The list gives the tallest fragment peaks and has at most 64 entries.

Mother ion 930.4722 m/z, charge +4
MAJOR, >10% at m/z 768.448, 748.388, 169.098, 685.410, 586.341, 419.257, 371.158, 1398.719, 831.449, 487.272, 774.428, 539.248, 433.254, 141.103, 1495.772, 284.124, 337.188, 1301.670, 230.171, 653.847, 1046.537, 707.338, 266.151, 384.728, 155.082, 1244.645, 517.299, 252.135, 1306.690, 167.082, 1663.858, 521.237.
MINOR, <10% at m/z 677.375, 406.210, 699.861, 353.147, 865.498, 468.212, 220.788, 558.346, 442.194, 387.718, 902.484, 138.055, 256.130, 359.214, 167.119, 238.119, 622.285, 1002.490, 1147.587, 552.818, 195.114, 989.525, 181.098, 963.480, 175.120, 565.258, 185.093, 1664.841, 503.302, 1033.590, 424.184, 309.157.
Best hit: (tmt)-EQVVT(ph)PPAASDIPADSPAPAPPGPTGSAGPPGPPGPR
Estimated probability: 99%
Could also be: none found
Molecular formula: C158[13C]4H254N42[15N]O55P | Intensity explained: 82% | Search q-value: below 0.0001 | Observed mass: 3717.860 Da | Order not fixed by the main ion series: T5-P6, P7-A18, P19-A20, P31-P36
Peak identities: int. PA-CO (141.103) | int. PG (155.082) | int. SP-H2O (167.082) | int. PP-CO (167.119) | int. PA (169.098) | y1 (175.120) | int. SP (185.093) | int. PP (195.114) | whole tag (230.171) | int. SPA-H2O (238.119) | int. PPG (252.135) | int. SPA (256.130) | int. PPA (266.151) | int. PAD (284.124) | int. GPPG (309.157) | int. PPAA (337.188) | b1 (359.214) | int. PADS (371.158) | y8^2 (387.718) | int. PGPPG (406.210) | int. PAASD (442.194) | int. PADSP (468.212) | b2 (487.272) | int. PPAASD (539.248) | a3 (558.346) | b3 (586.341) | y7 (677.375) | b4 (685.410) | y16^2 (699.861) | y17^2 (748.388) | b5-H3PO4 (768.448) | y8 (774.428) | y9 (831.449) | b6-H3PO4 (865.498) | y10 (902.484) | b6 (963.480) | y11 (989.525) | b8-H3PO4 (1033.590) | y12 (1046.537) | y13 (1147.587) | y14 (1244.645) | y15 (1301.670) | b11-H3PO4 (1306.690) | y16 (1398.719) | y17 (1495.772) | y19 (1663.858)

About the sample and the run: The origin of the sample is Mus musculus. The sample: method: TMT labelled, phosphopeptide enrichment, LC-MS/MS. Proteolysis was carried out with trypsin. Precursor fragmentation: HCD.